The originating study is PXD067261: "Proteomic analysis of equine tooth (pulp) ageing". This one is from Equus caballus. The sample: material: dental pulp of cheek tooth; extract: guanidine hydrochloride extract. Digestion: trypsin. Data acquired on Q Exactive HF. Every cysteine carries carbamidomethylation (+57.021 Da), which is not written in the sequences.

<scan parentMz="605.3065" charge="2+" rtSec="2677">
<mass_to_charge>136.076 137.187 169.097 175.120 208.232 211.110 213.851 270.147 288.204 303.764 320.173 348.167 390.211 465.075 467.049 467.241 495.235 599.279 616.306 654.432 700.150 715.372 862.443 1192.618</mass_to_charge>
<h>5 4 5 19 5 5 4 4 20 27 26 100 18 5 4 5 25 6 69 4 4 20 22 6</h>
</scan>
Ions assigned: 175.120 y1 +R, 390.211 y4 +AGS, 616.306 y6 +PE, 715.372 y7 +V, 862.443 y8 +F, 211.110 b2 +LN(-nh3), 348.167 b3 +H, 495.235 b4 +F, 599.279 y6-NH3, 320.173 a3, 467.241 a4
Matches: {"LN(-nh3)HFVPEAGSR": "75%", "anything else": "25%"}